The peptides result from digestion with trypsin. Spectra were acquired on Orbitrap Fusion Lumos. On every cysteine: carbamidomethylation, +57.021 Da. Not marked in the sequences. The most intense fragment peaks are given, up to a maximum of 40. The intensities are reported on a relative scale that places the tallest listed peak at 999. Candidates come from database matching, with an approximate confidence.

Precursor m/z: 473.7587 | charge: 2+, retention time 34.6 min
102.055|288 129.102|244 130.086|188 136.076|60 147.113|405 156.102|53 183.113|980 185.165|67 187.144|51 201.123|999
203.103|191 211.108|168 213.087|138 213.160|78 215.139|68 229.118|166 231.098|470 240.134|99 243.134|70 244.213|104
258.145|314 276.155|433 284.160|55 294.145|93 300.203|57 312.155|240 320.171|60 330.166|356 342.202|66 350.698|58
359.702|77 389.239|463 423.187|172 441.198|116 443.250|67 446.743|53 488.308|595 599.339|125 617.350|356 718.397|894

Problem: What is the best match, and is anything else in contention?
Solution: EVTEVIEK (almost certain, 99%)

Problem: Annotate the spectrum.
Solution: 147.113 -> y1, 276.155 -> y2, 389.239 -> y3, 488.308 -> y4, 617.350 -> y5, 718.397 -> y6, 359.702 -> y6^2, 229.118 -> b2, 330.166 -> b3, 129.102 -> y1-H2O, 130.086 -> y1-NH3, 258.145 -> y2-H2O, 599.339 -> y5-H2O, 350.698 -> y6-H2O^2, 211.108 -> b2-H2O, 312.155 -> b3-H2O, 441.198 -> b4-H2O, 102.055 -> a1, 201.123 -> a2, 185.165 -> internal VI-CO, 203.103 -> internal TE-CO, 213.087 -> internal TE-H2O, 213.160 -> internal VI, 215.139 -> internal IE-CO, 231.098 -> internal TE, 243.134 -> internal IE, 342.202 -> internal EVI, 443.250 -> internal TEVI